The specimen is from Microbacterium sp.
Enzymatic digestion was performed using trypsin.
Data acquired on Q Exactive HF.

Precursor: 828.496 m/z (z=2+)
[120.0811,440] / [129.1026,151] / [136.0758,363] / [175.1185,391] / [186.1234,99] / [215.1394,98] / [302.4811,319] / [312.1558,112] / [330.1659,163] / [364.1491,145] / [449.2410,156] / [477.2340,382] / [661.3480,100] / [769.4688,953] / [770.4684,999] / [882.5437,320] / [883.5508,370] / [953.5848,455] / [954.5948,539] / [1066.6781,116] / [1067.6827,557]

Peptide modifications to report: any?
No modifications to list.

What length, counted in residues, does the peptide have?
It has 16 residues.

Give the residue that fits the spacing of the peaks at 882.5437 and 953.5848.
Gap of 71.0411 observed, consistent with residue mass 71.0371 for alanine (A).

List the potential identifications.
ITDFLLALPAIGAGKR
Match probability: 99%

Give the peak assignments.
- F immonium, 120.0811
- y(1), 175.1185
- internal GK, 186.1234
- b(2), 215.1394
- b(3)-H2O, 312.1558
- b(3), 330.1659
- internal TDF, 364.1491
- a(4), 449.2410
- b(4), 477.2340
- y(8), 769.4688
- y(9), 882.5437
- y(10), 953.5848
- y(10) isotope, 954.5948
- y(11), 1066.6781

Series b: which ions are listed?
b2, b3 and b4.

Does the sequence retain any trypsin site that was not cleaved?
It contains 1, located after K15.

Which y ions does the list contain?
y1, y8, y9, y10 and y11.